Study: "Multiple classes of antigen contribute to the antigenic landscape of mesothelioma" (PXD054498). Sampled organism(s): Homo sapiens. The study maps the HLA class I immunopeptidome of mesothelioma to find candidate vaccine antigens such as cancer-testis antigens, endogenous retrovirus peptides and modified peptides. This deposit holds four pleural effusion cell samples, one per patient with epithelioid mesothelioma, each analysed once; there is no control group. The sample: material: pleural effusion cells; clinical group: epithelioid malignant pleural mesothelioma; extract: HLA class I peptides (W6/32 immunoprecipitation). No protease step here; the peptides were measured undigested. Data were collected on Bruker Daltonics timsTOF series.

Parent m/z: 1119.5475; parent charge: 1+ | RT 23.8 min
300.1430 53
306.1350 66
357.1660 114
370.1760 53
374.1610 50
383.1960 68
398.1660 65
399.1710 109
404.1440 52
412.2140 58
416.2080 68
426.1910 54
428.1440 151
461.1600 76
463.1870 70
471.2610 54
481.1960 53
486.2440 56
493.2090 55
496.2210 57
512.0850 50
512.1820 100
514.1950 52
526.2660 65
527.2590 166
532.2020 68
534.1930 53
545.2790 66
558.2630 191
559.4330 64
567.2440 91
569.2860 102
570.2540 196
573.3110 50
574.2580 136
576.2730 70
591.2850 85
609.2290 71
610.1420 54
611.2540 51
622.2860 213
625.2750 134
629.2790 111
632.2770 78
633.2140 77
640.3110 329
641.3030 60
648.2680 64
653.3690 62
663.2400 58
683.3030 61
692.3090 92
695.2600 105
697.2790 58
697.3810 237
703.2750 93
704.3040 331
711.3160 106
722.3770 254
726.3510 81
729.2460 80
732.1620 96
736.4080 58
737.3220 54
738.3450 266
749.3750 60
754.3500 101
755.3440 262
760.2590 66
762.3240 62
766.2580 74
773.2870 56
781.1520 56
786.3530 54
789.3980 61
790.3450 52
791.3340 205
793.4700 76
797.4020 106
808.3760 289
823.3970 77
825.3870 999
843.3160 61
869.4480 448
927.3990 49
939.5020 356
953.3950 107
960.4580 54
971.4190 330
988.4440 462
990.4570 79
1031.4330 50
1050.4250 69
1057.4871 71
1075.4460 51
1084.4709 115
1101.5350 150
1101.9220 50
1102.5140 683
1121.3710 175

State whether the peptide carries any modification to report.
The answer is no.

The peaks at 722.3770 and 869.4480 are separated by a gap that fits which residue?
The gap is 147.0710, which matches phenylalanine (F), residue mass 147.0684.

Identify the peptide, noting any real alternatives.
{"SYFKNNAYL": "99%"}

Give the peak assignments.
722.3770  y(6)
869.4480  y(7) +F
398.1660  b(3) +SYF
526.2660  b(4) +K
640.3110  b(5) +N
754.3500  b(6) +N
825.3870  b(7) +A
988.4440  b(8) +Y
622.2860  b(5)-H2O
737.3220  b(6)-NH3
808.3760  b(7)-NH3
971.4190  b(8)-NH3
370.1760  a(3)
726.3510  a(6)
797.4020  a(7)
960.4580  a(8)
1101.5350  parent-H2O
1102.5140  parent-NH3
463.1870  internal NNAY